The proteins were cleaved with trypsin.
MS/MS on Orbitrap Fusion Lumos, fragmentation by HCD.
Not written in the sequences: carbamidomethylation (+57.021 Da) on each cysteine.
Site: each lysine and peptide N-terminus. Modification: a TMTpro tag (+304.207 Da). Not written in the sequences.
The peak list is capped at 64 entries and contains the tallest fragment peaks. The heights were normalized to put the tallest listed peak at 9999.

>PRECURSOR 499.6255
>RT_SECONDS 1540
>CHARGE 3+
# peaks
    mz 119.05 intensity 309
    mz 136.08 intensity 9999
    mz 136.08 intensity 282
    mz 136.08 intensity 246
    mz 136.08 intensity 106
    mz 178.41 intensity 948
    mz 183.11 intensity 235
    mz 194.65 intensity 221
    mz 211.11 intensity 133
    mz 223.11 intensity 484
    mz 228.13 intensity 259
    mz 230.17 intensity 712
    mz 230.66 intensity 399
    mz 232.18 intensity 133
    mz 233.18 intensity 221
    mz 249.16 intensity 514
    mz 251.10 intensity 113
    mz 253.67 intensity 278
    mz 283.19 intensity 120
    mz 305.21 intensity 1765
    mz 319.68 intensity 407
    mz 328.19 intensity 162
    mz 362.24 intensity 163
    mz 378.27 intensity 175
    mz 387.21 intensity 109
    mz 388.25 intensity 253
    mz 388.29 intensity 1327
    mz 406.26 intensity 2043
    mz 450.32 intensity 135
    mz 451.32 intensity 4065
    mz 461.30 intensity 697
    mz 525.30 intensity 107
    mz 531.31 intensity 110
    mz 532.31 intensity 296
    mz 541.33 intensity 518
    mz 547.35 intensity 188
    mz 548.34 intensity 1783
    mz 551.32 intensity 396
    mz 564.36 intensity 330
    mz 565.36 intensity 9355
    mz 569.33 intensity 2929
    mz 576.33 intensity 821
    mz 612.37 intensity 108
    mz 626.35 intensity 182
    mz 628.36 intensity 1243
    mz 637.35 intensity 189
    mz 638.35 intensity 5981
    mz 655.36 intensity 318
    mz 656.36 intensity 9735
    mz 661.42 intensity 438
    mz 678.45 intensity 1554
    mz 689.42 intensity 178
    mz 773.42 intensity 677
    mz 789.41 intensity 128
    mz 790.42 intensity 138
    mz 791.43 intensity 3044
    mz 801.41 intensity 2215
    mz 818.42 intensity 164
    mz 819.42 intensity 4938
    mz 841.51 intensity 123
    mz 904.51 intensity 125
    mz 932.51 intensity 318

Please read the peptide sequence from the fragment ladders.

Neutral mass 1495.855 Da (precursor m/z 499.6255, 3+).

y ions read from the C-terminal end; the starting point is water plus a proton (19.018):
y1 451.32: +432.30 = K(+304.21)
y2 565.36: +114.04 = N
y3 678.45: +113.09 = L/I
y4 841.51: +163.06 = Y
From the last y ion to the intact peptide (MH+): 655.35 = a stretch that the mass alone does not identify

b ions: N-terminus first, starting mass one proton (1.007):
b1 406.26: +405.25 = T with the terminal +304.21
b2 569.33: +163.07 = Y
b3 656.36: +87.03 = S
b4 819.42: +163.06 = Y
b5 932.51: +113.09 = L/I
What is left from the last b ion to MH+ less water: 546.34 = possibly K(+304.21) + N

Answer: the peptide is TYSYLNK, with calculated mass 1495.853 Da. The ladders do not distinguish L from I.

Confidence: 99%
Peaks accounted for: 136.08: immonium Y, 223.11: internal YS-CO, 228.13: internal LN, 251.10: internal YS, 283.19: y2 2+, 305.21: intact tag, 378.27: a1, 406.26: b1, 451.32: y1, 541.33: a2, 547.35: y2-H2O, 548.34: y2-NH3, 551.32: b2-H2O, 565.36: y2, 569.33: b2, 628.36: a3, 638.35: b3-H2O, 656.36: b3, 661.42: y3-NH3, 678.45: y3, 791.43: a4, 801.41: b4-H2O, 819.42: b4, 841.51: y4, 904.51: a5, 932.51: b5